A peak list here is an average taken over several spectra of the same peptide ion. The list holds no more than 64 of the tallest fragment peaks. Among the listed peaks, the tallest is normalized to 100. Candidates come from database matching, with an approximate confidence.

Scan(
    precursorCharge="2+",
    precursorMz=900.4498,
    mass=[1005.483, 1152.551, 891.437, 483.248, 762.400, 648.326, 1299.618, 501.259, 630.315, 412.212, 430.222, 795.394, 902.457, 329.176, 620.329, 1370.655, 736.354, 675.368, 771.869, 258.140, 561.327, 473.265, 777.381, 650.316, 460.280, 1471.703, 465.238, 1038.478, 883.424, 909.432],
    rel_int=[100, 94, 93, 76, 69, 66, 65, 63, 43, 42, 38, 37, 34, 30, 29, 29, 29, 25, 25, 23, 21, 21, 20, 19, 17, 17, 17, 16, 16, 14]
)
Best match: SGLATAFFNESNTTLAR (confidence 99%)
PTMs: none
Molecular formula: C78H122N22O27
Explained intensity: 94%
Bond coverage: 11 of 16
Residues the ladder does not order: S1-L3, T14-R17
Assignments:
* 460.280 = y4
* 561.327 = y5
* 675.368 = y6
* 762.400 = y7
* 891.437 = y8
* 1005.483 = y9
* 1152.551 = y10
* 1299.618 = y11
* 650.316 = y11++
* 1370.655 = y12
* 1471.703 = y13
* 736.354 = y13++
* 771.869 = y14++
* 258.140 = b3
* 329.176 = b4
* 430.222 = b5
* 501.259 = b6
* 648.326 = b7
* 795.394 = b8
* 909.432 = b9
* 1038.478 = b10
* 412.212 = b5-H2O
* 483.248 = b6-H2O
* 630.315 = b7-H2O
* 777.381 = b8-H2O
* 473.265 = a6
* 620.329 = a7

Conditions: The material is from Zea mays. Fragmentation by CID.